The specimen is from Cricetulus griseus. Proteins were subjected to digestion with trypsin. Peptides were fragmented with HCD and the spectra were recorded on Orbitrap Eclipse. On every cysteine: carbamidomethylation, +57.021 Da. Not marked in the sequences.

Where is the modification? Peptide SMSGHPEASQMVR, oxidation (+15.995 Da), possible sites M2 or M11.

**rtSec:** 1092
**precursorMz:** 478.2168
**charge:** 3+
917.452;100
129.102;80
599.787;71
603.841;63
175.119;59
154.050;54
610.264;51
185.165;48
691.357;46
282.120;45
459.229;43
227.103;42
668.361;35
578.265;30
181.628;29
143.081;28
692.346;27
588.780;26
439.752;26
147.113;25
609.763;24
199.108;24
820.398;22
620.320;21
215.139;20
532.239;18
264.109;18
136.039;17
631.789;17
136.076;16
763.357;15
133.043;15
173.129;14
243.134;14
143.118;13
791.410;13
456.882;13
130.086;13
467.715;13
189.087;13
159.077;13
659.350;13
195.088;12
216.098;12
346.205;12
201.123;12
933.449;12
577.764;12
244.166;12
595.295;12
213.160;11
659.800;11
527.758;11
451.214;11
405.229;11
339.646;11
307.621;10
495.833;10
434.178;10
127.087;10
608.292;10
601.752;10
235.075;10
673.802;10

Site assignment: M2 (SM[Oxidation]SGHPEASQMVR). Checked against y11++ at 599.787, y6 at 691.357 and y8 at 917.452: M2 fits, no fit for M11.

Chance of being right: 99%
Labelled peaks:
ion	m/z
y1	175.119
b2	235.075
internal-SGH-H2O	264.109
internal-SGH	282.120
y3	405.229
prec-CH4SO+++	456.882
y8++	459.229
y9++	527.758
y11++	599.787
y5	620.320
y6	691.357
y7	820.398
y8	917.452